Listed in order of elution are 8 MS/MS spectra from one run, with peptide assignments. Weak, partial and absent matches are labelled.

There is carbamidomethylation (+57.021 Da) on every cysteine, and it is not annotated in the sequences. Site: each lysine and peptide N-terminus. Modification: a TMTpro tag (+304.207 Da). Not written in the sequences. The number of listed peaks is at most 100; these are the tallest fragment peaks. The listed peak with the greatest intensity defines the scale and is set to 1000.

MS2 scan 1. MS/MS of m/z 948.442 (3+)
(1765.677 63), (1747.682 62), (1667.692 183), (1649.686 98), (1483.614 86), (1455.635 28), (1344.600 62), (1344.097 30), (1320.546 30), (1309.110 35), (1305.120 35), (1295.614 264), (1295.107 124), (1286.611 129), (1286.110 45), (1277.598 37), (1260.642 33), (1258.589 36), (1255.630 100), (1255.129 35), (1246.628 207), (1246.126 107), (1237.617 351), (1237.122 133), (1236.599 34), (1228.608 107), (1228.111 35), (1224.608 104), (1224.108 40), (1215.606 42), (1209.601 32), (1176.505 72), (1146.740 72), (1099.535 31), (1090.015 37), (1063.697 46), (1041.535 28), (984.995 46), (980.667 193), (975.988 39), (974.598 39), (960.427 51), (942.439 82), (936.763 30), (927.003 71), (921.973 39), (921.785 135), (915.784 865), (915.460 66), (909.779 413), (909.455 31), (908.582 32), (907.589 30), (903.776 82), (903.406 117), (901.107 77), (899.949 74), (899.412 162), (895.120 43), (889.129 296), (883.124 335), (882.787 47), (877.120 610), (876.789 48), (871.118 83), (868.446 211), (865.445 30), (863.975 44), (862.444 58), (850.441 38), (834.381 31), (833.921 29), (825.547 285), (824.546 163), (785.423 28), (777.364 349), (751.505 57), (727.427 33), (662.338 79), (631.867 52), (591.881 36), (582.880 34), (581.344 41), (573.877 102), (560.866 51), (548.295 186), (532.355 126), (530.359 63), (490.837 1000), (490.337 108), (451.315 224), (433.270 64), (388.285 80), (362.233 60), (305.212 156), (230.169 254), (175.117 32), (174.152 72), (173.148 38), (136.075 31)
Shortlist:
1. GADNDGS[+79.9663]GSESGYTT[+79.9663]PKK, 0.95
Explained intensity: 37%
Peak assignments: 136.075 Imm-Y, 305.212 cleaved tag, 362.233 b1+, 433.270 b2+, 451.315 y1+, 490.837 y3++, 532.355 y4-H3PO4++, 548.295 b3+, 581.344 y4++, 582.880 y5-H3PO4++, 631.867 y5++, 662.338 b4+, 777.364 b5+, 785.423 y8++, 834.381 b6+, 903.406 b7-H3PO4+, 915.784 prec-H3PO4+++, 921.973 y11++, 942.439 prec-H2O+++, 960.427 b8-H3PO4+, 980.667 y3+, 984.995 y13-H3PO4++, 1063.697 y4-H3PO4+, 1099.535 y15-H3PO4++, 1176.505 b10-H3PO4+, 1320.546 b12-H3PO4+, 1483.614 b13-H3PO4+, 1765.677 b15-H3PO4+

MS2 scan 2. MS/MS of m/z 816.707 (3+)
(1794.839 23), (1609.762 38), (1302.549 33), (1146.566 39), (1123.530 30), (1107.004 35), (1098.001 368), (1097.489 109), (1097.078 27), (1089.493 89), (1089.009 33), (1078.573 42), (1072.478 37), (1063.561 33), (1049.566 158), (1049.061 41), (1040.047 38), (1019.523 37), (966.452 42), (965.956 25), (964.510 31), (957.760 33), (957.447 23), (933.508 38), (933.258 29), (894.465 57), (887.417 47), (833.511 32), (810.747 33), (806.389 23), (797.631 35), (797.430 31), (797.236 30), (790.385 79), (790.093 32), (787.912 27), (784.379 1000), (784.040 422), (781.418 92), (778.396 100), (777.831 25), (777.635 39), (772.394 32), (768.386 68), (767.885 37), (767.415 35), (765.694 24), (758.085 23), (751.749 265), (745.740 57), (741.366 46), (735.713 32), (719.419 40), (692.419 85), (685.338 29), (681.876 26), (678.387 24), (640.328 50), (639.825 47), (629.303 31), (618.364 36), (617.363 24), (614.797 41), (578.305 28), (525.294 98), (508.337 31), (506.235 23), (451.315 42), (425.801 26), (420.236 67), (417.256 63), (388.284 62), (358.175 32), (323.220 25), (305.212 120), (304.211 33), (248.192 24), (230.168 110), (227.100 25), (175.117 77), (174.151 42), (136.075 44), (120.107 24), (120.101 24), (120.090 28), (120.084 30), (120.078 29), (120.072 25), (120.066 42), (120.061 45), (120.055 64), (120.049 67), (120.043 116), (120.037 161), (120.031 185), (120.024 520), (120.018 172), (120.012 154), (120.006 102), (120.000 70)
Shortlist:
1. DSAYFS[+79.9663]DNDSEPEKR, 0.90
Explained intensity: 31%
Peak assignments: 120.078 Imm-F, 136.075 Imm-Y, 175.117 y1+, 304.211 y2++, 305.212 cleaved tag, 417.256 y4++, 420.236 b1+, 525.294 y6++, 578.305 b3+, 639.825 y8++, 640.328 y8++ isotope, 741.366 b4+, 784.040 prec-H3PO4+++, 784.379 prec-H3PO4+++ isotope, 833.511 y4+, 957.447 b6-H3PO4+, 965.956 y14-H3PO4++, 966.452 y14-H3PO4++ isotope, 1072.478 b7-H3PO4+, 1609.762 y11-H3PO4+

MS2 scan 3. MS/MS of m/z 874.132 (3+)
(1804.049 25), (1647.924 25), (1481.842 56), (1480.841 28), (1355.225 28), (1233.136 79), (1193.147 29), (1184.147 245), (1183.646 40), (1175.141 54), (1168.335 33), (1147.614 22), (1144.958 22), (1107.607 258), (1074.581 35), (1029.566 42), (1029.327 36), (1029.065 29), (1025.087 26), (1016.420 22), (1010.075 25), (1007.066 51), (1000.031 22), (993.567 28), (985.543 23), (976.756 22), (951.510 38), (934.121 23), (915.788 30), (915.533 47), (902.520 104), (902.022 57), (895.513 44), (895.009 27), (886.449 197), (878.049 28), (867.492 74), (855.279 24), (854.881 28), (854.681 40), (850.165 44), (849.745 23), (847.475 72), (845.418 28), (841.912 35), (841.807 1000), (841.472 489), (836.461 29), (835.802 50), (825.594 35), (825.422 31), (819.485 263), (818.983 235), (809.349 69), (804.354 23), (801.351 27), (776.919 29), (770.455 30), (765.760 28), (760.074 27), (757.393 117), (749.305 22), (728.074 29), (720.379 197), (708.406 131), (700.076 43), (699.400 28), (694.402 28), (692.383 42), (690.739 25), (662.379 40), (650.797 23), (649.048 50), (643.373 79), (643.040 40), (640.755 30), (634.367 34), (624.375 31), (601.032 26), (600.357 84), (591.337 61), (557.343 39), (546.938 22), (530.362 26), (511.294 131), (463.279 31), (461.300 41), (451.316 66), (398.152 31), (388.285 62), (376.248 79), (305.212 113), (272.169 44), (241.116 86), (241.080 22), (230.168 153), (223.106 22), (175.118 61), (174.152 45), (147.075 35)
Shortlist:
1. ASQEPS[+79.9663]PKPGTEVIPAAPR, 0.99
Explained intensity: 54%
Peak assignments: 175.118 y1+, 272.169 y2+, 305.212 cleaved tag, 376.248 b1+, 463.279 b2+, 511.294 y5+, 591.337 b3+, 624.375 y6+, 692.383 a4+, 708.406 b8-H3PO4++, 720.379 b4+, 757.393 b8++, 770.455 y12++, 818.983 y13++, 819.485 y13++ isotope, 825.422 b10-H2O++, 841.472 prec-H3PO4+++, 841.807 prec-H3PO4+++ isotope, 886.449 b6-H3PO4+, 902.022 y15-H3PO4++, 902.520 y15-H3PO4++ isotope, 1107.607 y11+

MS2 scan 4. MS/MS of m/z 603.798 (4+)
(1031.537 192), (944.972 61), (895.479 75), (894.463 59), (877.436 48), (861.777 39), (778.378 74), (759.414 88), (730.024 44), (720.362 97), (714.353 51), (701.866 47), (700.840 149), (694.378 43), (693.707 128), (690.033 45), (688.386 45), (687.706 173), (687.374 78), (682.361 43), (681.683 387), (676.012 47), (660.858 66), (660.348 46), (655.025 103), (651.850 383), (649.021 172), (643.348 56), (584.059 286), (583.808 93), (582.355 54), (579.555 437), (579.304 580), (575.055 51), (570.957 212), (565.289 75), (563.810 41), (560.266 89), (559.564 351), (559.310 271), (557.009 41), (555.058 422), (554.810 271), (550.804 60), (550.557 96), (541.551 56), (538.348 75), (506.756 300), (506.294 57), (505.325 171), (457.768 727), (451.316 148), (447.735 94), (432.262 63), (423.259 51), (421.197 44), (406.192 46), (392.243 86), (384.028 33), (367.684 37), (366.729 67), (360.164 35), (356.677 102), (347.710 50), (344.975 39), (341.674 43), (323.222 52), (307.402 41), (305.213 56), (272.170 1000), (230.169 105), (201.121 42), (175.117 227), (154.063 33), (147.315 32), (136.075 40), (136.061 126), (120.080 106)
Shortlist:
1. SLPSRS[+79.9663]PPITPNWRS[+79.9663]PR, 0.98
Explained intensity: 39%
Peak assignments: 175.117 y1+, 272.170 y2+, 305.213 cleaved tag, 392.243 b1+, 423.259 b5++, 447.735 y7-H3PO4++, 457.768 b6-H3PO4++, 505.325 b2+, 506.294 b7-H3PO4++, 506.756 b6++, 579.304 prec-H3PO4++++, 579.555 prec-H3PO4++++ isotope, 660.348 b9++, 700.840 y11++, 701.866 b10-H2O++, 894.463 y7-H3PO4+

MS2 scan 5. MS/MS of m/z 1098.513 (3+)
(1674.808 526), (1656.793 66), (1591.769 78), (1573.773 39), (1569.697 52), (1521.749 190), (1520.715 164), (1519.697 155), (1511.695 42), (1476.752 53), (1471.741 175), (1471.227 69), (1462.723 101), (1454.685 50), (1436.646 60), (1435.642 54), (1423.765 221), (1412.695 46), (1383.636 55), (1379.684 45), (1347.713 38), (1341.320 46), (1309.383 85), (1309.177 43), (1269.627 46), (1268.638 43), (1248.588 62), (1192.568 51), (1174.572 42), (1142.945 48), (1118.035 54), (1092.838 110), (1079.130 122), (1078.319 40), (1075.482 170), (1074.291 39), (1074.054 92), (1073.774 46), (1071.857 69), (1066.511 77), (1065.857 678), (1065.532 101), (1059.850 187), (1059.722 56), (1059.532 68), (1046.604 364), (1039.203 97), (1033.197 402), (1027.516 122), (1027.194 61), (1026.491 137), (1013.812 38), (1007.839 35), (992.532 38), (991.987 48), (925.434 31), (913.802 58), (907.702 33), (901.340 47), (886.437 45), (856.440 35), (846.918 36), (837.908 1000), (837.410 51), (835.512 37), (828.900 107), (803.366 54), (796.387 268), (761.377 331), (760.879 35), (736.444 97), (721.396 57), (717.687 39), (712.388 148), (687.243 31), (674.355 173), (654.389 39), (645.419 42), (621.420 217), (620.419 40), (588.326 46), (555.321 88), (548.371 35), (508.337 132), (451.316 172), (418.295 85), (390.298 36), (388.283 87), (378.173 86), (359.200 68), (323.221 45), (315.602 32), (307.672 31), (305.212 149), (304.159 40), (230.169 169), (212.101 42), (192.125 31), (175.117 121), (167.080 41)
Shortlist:
1. LLNSTNREDEDT[+79.9663]PPNS[+79.9663]PNVDLGK, 0.99
Explained intensity: 52%
Peak assignments: 212.101 internal PN, 305.212 cleaved tag, 390.298 a1+, 418.295 b1+, 451.316 y1+, 508.337 y2+, 621.420 y3+, 645.419 b3+, 674.355 b9++, 687.243 internal PPNS[+79.9663]PN, 712.388 y11-H3PO4++, 736.444 y4+, 761.377 y11++, 796.387 b11++, 835.512 y5+, 837.908 b12-H3PO4++, 886.437 b13-H3PO4++, 991.987 b15-H3PO4++, 1046.604 y7+, 1065.857 prec-H3PO4+++, 1075.482 b16-H3PO4++, 1092.838 prec-NH3+++, 1347.713 b9+, 1423.765 y11-H3PO4+, 1476.752 b10+, 1521.749 y11+, 1573.773 b11-H2O+, 1591.769 b11+, 1674.808 b12-H3PO4+

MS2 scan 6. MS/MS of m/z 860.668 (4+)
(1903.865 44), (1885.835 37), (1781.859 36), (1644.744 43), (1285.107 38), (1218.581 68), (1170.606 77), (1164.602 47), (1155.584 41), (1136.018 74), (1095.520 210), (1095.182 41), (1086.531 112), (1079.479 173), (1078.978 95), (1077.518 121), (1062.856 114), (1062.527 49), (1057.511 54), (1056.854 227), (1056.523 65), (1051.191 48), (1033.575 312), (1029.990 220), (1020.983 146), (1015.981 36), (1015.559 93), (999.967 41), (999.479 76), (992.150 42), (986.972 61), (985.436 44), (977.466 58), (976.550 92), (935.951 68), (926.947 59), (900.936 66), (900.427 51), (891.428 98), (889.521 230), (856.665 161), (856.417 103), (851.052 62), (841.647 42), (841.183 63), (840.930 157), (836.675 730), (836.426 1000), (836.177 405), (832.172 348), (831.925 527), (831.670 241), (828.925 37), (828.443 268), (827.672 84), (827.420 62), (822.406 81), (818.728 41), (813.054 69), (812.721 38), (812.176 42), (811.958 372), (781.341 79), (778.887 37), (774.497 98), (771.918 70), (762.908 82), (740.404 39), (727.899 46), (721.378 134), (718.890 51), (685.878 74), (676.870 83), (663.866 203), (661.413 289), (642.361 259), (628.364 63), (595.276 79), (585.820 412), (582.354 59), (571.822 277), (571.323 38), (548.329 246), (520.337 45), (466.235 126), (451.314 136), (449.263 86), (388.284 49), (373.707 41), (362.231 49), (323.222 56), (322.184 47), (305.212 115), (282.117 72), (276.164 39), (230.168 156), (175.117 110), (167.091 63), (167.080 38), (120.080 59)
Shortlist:
1. GSVILDSGHLSTASS[+79.9663]SDDLKGEEGSFR, 0.55
2. GSVILDSGHLSTAS[+79.9663]SSDDLKGEEGSFR, 0.35
3. GSVILDSGHLSTASSS[+79.9663]DDLKGEEGSFR, 0.05
Positional isomers that this scan does not fully resolve.
Peak assignments (first sequence): 120.080 Imm-F, 175.117 y1+, 282.117 internal SGH, 305.212 cleaved tag, 322.184 y2+, 362.231 b1+, 449.263 b2+, 466.235 y4+, 520.337 a3+, 548.329 b3+, 585.820 b9++, 595.276 y5+, 642.361 b10++, 661.413 b4+, 663.866 y9++, 676.870 b11-H2O++, 685.878 b11++, 721.378 y10++, 762.908 b13-H2O++, 771.918 b13++, 774.497 b5+, 778.887 y11++, 781.341 y7+, 822.406 y12++, 836.177 prec-H3PO4++++, 836.426 prec-H3PO4++++ isotope, 836.675 prec-H3PO4++++ 2nd isotope, 851.052 y21+++, 856.417 prec-NH3++++, 856.665 prec-NH3++++ isotope, 889.521 b6+, 900.427 y14-H3PO4++, 900.936 y14-H3PO4++ isotope, 935.951 y15-H3PO4++, 976.550 b7+, 992.150 b23+++, 999.967 b17++, 1015.559 b8-H2O+, 1029.990 y17-H3PO4++, 1033.575 b8+, 1078.978 y17++, 1079.479 y17++ isotope, 1086.531 y18-H3PO4++

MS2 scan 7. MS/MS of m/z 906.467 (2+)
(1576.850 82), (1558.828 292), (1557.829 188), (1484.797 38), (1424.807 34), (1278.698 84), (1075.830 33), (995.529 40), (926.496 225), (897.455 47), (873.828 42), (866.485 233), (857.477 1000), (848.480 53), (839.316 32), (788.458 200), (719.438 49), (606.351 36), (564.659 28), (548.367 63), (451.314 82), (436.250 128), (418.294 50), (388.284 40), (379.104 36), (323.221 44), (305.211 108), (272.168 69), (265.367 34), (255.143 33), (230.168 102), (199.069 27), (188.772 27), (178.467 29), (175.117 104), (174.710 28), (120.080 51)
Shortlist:
1. MGLLS[+79.9663]PSGIGGVSPR, 0.90
Explained intensity: 55%
Peak assignments: 175.117 y1+, 255.143 y2-NH3+, 272.168 y2+, 305.211 cleaved tag, 436.250 b1+, 606.351 b3+, 719.438 b4+, 788.458 b5-H3PO4+, 857.477 prec-H3PO4++, 897.455 prec-H2O++, 926.496 y10+, 1278.698 y14-H3PO4+

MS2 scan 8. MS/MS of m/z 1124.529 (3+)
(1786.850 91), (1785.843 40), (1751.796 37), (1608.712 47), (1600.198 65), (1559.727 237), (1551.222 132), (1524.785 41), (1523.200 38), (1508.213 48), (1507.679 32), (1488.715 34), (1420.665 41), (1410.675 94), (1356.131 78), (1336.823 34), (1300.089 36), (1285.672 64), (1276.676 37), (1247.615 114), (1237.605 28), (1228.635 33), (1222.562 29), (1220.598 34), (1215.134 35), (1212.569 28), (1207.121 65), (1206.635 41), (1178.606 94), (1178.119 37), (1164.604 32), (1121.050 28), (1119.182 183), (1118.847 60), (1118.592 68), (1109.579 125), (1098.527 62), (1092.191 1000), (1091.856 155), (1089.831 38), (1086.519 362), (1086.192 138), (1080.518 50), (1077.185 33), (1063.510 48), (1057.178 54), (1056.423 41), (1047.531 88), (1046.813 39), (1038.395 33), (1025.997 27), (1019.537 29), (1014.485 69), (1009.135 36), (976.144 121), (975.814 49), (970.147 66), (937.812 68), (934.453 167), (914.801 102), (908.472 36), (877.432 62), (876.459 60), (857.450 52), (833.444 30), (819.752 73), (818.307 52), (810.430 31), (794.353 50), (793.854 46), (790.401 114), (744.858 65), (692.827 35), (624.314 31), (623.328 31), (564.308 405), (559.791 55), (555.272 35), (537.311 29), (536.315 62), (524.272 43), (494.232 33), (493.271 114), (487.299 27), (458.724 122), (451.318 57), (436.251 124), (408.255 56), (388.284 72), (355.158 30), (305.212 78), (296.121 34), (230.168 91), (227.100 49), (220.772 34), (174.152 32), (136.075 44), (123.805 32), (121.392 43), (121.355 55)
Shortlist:
1. MGAPESGLAEYLFDKHTLGDS[+79.9663]DNES, 0.85
Explained intensity: 32%
Peak assignments: 136.075 Imm-Y, 305.212 cleaved tag, 355.158 internal GAPE, 408.255 a1+, 436.251 b1+, 493.271 b2+, 536.315 a3+, 555.272 internal PESGLA, 564.308 b3+, 744.858 y11-H3PO4++, 790.401 b5+, 793.854 y11++, 794.353 y11++ isotope, 818.307 y8-H3PO4+, 877.432 b6+, 934.453 b7+, 1019.537 a8+, 1047.531 b8+, 1091.856 prec-H3PO4+++, 1109.579 b15++, 1118.847 prec-NH3+++, 1119.182 prec-NH3+++ isotope, 1228.635 b17++, 1247.615 b10+, 1410.675 b11+, 1488.715 y11-H3PO4+, 1785.843 b14+

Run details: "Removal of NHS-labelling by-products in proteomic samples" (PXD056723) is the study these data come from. Organisms in this study: Homo sapiens and Bos taurus. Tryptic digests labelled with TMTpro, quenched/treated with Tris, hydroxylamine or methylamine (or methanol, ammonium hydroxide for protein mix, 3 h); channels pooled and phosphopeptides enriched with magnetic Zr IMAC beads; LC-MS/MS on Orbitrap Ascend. Experimental condition: strain: Expi293; material: cell line tryptic peptides; treatment: pooled quench conditions; extract: phosphopeptide enriched (Zr IMAC); pooled channels: Tris, hydroxylamine, methylamine quench. The protease used was trypsin. Precursors were fragmented using HCD; instrument: Orbitrap Ascend.